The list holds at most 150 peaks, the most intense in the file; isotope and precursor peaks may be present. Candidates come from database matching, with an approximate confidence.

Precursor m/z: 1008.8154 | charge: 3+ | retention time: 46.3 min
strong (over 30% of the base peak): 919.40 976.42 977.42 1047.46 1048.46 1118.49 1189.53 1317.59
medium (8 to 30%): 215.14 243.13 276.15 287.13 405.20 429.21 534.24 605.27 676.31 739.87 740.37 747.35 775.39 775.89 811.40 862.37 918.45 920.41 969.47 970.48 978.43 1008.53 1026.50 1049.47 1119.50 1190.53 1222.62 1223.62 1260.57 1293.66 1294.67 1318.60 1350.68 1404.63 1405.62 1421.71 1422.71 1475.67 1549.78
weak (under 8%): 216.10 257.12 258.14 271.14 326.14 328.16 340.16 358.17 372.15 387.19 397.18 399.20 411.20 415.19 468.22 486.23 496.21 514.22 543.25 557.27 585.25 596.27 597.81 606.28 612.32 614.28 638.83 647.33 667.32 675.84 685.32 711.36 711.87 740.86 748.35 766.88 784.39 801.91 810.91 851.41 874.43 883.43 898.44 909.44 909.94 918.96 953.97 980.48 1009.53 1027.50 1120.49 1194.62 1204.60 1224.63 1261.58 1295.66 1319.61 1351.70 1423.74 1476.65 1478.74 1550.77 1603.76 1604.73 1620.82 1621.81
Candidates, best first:
#1 EILSGFHNAGPVAGAGAASGAAAAGGDAAAEEEK (0.98)
PTMs: none; Error: +0.8 ppm; Cleavages seen: 26 of 33; Protein's organism: Saccharomyces cerevisiae; Neutral mass: 3023.424 Da
Peak labels:
276.15,y2
405.20,y3
534.24,y4
605.27,y5
676.31,y6
747.35,y7
862.37,y8
919.40,y9
976.42,y10
1047.46,y11
1118.49,y12
1189.53,y13
1260.57,y14
1317.59,y15
1404.63,y16
1475.67,y17
243.13,b2
784.39,b7
898.44,b8
969.47,b9
1026.50,b10
1222.62,b12
1293.66,b13
647.33,b13++
1350.68,b14
675.84,b14++
1421.71,b15
711.36,b15++
1478.74,b16
739.87,b16++
1549.78,b17
775.39,b17++
1620.82,b18
810.91,b18++
918.45,b21++
953.97,b22++
258.14,y2-H2O
387.19,y3-H2O
1204.60,b12-H2O
667.32,b14-NH3++
766.88,b17-NH3++
1603.76,b18-NH3
801.91,b18-H2O++
874.43,b20-NH3++
909.44,b21-H2O++
980.48,b23-H2O++
215.14,a2
1194.62,a12
216.10,internal-ASG
257.12,internal-AGAG
271.14,internal-AGAA
287.13,internal-GAAS
340.16,internal-NAGP
606.28,y5 13C
711.87,b15++ 13C
740.37,b16++ 13C
748.35,y7 13C
775.89,b17++ 13C
909.94,b21-H2O++ 13C
920.41,y9 13C
970.48,b9 13C
977.42,y10 13C
978.43,y10 13C2
1027.50,b10 13C
1048.46,y11 13C
1049.47,y11 13C2
1119.50,y12 13C
1120.49,y12 13C2
1190.53,y13 13C
1223.62,b12 13C
1224.63,b12 13C2
1261.58,y14 13C
1294.67,b13 13C
1295.66,b13 13C2
1318.60,y15 13C
1319.61,y15 13C2
1422.71,b15 13C
1550.77,b17 13C

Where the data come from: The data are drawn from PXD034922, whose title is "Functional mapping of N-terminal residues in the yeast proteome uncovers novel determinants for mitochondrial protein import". The sample material stems from Saccharomyces cerevisiae. Conditions of this sample: strain: BY4741; material: cells; genotype: MAK3-protein A tagged; treatment: bait Mak3p (NatC); extract: IgG affinity purification of translating ribosomes (sel-TRAP). Cleaved with trypsin. Precursors were fragmented using HCD; instrument: Q Exactive.